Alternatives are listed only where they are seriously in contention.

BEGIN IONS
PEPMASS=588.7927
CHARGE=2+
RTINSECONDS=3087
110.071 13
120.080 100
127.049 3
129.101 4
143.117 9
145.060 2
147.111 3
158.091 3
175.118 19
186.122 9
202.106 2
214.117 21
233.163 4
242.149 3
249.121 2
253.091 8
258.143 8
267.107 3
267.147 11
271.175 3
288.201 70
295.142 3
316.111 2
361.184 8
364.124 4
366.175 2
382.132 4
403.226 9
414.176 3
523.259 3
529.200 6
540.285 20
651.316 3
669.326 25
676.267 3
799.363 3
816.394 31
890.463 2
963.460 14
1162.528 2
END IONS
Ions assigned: 120.080 [imm(F)] | 288.201 [y(2)] | 816.394 [y(6)] | 669.326 [y(5)] | 214.117 [b(2)] | 540.285 [y(4)] | 175.118 [y(1)] | 963.460 [y(7)] | 110.071 [imm(H)] | 267.147 [internal-FF-CO] | 186.122 [a(2)] | 403.226 [y(3)] | 253.091 [internal-HD] | 361.184 [b(3)] | 529.200 [internal-FEHD] | 382.132 [internal-EHD] | 364.124 [internal-EHD-H2O] | 523.259 [y(4)-NH3] | 414.176 [internal-FEH] | 267.107 [internal-EH] | 295.142 [internal-FF] | 158.091 [y(1)-NH3] | 651.316 [y(5)-H2O] | 271.175 [y(2)-NH3] | 799.363 [y(6)-NH3] | 366.175 [internal-HDL]
Proposed peptide: (+43.01)-GLFFEHDLR (0.99)
Theoretical neutral mass: 1175.5724 Da | Error: -1.3 ppm | Explained intensity: 89% | Source protein: Protein CASC3 (CASC3, O15234) | Precursor neutral mass: 1175.571 Da | Residues the ladder does not order: G1-L2

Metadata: The analysed material came from Homo sapiens. Proteins were digested with trypsin. Fragmentation mode: HCD.